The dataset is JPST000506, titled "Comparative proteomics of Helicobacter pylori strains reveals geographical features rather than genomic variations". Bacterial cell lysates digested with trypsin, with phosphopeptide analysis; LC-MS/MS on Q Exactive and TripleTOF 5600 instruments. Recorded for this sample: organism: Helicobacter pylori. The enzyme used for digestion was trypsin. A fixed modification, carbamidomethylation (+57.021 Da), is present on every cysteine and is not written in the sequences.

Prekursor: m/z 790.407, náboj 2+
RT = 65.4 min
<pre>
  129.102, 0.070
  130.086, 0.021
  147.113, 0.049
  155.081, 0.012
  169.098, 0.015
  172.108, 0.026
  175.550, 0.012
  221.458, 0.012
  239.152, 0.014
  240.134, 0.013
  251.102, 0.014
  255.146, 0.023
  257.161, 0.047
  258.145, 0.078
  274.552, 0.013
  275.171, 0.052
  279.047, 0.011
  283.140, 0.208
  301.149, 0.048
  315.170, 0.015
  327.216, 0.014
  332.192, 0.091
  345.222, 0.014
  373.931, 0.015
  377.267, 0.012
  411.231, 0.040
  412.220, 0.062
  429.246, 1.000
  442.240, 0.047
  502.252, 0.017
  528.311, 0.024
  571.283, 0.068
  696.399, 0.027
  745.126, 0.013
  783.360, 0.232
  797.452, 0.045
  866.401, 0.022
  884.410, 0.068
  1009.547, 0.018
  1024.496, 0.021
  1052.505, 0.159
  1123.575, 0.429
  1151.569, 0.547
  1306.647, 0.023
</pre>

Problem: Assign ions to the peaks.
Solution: 147.113 [y1 +K], 275.171 [y2 +Q], 332.192 [y3 +G], 429.246 [y4 +P], 528.311 [y5 +V], 696.399 [y7 +PA], 797.452 [y8 +T], 327.216 [b3 +GLR], 442.240 [b4 +D], 571.283 [b5 +E], 783.360 [b7 +PD], 884.410 [b8 +T], 1052.505 [b10 +PA], 1151.569 [b11 +V], 129.102 [y1-H2O], 130.086 [y1-NH3], 257.161 [y2-H2O], 258.145 [y2-NH3], 315.170 [y3-NH3], 412.220 [y4-NH3], 866.401 [b8-H2O], 1123.575 [a11], 155.081 [int. PG], 169.098 [int. PA], 283.140 [int. PGQ]

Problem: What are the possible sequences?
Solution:
1. GLRDEPDTPAVPGQK, probability 99%

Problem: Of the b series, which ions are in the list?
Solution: b3, b4, b5, b7, b8, b10 and b11.

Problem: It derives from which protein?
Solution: Nitrogen fixation protein NifU (F7218_00595, A0A7K1NYC8, Helicobacter pylori), residues 114 to 128; number of other genes with the same peptide: 2.

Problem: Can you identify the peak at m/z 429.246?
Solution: The identity of the m/z 429.246 peak is y4: the last 4 residues (PGQK), charge 1+.

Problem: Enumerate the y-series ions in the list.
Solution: y1, y2, y3, y4, y5, y7 and y8.